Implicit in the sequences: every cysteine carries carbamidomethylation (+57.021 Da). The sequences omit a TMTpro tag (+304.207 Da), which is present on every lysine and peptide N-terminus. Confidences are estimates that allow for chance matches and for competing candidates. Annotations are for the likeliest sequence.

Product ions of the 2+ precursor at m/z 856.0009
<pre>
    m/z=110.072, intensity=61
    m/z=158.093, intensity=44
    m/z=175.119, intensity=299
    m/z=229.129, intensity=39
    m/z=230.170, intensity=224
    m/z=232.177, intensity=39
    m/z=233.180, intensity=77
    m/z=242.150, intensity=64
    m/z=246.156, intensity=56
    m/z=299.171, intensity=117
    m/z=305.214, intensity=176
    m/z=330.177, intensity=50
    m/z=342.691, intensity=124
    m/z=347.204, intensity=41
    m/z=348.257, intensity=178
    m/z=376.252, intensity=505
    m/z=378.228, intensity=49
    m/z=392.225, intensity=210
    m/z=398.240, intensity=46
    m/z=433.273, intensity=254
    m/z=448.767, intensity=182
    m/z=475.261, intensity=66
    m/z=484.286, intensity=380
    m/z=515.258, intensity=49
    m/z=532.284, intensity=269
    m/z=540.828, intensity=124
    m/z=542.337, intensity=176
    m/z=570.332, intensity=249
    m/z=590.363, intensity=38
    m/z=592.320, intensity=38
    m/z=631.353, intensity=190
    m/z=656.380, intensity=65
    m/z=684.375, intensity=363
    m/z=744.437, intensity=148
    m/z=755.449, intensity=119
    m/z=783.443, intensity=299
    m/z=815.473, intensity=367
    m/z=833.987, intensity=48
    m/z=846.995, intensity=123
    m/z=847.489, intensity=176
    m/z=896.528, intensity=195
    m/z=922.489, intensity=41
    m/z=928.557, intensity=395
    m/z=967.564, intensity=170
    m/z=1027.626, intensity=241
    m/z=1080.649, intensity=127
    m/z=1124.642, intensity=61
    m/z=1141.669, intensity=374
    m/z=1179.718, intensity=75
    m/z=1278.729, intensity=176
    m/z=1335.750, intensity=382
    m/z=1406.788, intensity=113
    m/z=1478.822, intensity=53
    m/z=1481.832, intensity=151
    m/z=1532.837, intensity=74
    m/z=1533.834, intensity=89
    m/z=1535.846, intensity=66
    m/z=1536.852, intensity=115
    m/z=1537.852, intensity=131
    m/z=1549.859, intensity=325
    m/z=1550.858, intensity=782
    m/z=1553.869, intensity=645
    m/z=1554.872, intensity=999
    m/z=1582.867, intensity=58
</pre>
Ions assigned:
175.119 → y1 +R
246.156 → y2 +A
347.204 → y3 +T
475.261 → y5 +GA
532.284 → y6 +G
631.353 → y7 +V
744.437 → y8 +L
815.473 → y9 +A
928.557 → y10 +I
1027.626 → y11 +V
1141.669 → y12 +N
1278.729 → y13 +H
1335.750 → y14 +G
376.252 → b1 +A
433.273 → b2 +G
570.332 → b3 +H
684.375 → b4 +N
783.443 → b5 +V
896.528 → b6 +I
967.564 → b7 +A
484.286 → b7^2+
1080.649 → b8 +L
540.828 → b8^2+
1179.718 → b9 +V
590.363 → b9^2+
158.093 → y1-NH3
229.129 → y2-NH3
330.177 → y3-NH3
515.258 → y6-NH3
1124.642 → y12-NH3
348.257 → a1
542.337 → a3
656.380 → a4
755.449 → a5
846.995 → parent-H2O^2+
847.489 → parent-NH3^2+
398.240 → internal-NVIA
110.072 → immonium H
305.214 → cleaved tag
Peptide call: AGHNVIALVGGATAR
ID confidence: confident, 99%
Also possible: none found
PTMs: only the fixed ones
Precursor mass error: +0.6 ppm
Cleavages seen: 13 of 14
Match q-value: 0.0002
Protein: Tyrosine--tRNA ligase, mitochondrial (YARS2, Q9Y2Z4)
Measured neutral mass: 1709.987 Da
Stretches of unproven order: G11-A12

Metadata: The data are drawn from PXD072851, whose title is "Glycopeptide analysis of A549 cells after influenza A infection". Sample details: organism: Homo sapiens; influenza A virus; strain: A549; material: cells; fraction: F14. Digestion was done with trypsin. Fragmentation technique: HCD.